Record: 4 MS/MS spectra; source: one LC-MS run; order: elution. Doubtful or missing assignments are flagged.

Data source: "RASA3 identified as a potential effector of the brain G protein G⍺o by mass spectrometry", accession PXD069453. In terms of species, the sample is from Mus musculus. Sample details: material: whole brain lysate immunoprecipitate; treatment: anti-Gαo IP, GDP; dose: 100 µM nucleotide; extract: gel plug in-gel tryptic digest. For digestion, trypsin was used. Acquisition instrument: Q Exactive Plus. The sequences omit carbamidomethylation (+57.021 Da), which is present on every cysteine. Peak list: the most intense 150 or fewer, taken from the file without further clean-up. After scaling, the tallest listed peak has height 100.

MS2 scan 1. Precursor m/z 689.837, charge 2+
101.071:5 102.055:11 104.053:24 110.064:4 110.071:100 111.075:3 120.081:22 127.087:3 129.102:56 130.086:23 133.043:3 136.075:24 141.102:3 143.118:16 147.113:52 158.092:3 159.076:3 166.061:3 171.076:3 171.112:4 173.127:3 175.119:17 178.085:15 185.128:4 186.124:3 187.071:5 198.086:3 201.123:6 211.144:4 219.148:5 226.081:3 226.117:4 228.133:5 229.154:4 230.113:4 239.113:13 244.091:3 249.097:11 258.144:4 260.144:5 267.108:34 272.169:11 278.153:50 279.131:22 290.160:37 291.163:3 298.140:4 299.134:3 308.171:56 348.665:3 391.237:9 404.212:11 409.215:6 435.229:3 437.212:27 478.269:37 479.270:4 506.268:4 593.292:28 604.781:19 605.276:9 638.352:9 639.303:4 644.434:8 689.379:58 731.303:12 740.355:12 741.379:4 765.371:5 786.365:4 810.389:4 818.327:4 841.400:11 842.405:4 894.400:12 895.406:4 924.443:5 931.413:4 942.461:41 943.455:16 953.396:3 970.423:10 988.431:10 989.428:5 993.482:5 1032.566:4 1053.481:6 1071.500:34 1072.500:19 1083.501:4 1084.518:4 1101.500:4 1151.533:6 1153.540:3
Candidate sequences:
  LNSAVECVAYPR	about even
What each peak is: imm E at 102.06 | imm C(cam) at 133.04 | imm Y at 136.08 | y1-NH3+ at 158.09 | y1+ at 175.12 | b2+ at 228.13 | y2+ at 272.17 | b3-NH3+ at 298.14 | y3+ at 435.23 | y4+ at 506.27 | y6+ at 765.37 | y7+ at 894.40 | y7+ 13C at 895.41 | y8+ at 993.48 | y10+ at 1151.53

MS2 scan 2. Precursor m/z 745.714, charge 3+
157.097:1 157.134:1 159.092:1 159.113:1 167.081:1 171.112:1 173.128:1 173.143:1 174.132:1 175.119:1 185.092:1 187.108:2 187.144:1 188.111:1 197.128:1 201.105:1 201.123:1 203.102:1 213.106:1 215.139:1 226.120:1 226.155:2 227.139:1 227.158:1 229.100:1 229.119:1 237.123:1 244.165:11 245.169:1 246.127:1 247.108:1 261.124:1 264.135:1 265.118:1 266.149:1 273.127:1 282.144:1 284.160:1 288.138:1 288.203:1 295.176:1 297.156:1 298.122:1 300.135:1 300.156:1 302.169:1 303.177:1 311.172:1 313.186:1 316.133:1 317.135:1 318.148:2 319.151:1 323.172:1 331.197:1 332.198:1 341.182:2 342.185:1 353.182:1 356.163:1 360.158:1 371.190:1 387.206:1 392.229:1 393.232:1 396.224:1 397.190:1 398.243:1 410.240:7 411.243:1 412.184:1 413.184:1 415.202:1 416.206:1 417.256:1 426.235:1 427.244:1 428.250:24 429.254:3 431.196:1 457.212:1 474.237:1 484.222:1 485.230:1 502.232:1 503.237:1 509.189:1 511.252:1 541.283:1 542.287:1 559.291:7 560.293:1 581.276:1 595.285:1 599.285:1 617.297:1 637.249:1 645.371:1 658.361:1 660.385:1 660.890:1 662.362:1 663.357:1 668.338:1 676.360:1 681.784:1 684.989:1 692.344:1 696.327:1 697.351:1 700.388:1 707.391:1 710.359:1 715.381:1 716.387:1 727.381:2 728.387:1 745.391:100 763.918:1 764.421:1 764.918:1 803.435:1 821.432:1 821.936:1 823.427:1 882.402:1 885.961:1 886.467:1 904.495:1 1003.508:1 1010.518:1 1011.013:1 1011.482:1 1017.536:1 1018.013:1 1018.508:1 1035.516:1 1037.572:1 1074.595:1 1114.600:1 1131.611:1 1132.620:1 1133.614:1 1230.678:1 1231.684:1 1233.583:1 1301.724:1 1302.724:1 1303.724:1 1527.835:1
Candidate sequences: unidentified

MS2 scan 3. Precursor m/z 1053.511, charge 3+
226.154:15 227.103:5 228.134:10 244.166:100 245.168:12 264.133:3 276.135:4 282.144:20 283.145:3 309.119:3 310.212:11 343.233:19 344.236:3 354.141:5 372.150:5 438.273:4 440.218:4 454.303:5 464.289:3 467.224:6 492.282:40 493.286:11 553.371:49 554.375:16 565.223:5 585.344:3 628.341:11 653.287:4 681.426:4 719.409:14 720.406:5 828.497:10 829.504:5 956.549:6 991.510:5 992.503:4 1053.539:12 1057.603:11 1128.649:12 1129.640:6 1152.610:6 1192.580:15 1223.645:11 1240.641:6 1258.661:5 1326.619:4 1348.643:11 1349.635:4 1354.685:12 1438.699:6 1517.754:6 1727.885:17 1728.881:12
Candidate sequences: no reliable match

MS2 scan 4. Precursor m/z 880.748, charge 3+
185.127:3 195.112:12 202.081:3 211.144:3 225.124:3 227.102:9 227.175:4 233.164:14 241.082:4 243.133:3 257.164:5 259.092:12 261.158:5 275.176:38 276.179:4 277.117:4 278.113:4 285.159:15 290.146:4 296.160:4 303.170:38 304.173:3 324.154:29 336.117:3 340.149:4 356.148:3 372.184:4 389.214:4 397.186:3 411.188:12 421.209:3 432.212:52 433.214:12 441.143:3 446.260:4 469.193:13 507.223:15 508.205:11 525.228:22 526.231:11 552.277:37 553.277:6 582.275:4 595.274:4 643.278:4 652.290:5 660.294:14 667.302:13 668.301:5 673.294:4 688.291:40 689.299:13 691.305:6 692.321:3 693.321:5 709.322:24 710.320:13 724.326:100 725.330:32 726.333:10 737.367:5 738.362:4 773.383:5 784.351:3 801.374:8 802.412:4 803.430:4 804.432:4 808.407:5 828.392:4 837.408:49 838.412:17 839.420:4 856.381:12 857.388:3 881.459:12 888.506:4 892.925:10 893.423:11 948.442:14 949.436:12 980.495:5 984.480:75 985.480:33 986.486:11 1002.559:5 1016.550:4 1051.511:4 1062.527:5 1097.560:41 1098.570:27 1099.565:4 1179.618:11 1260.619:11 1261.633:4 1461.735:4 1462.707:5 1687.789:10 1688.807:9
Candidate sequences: none found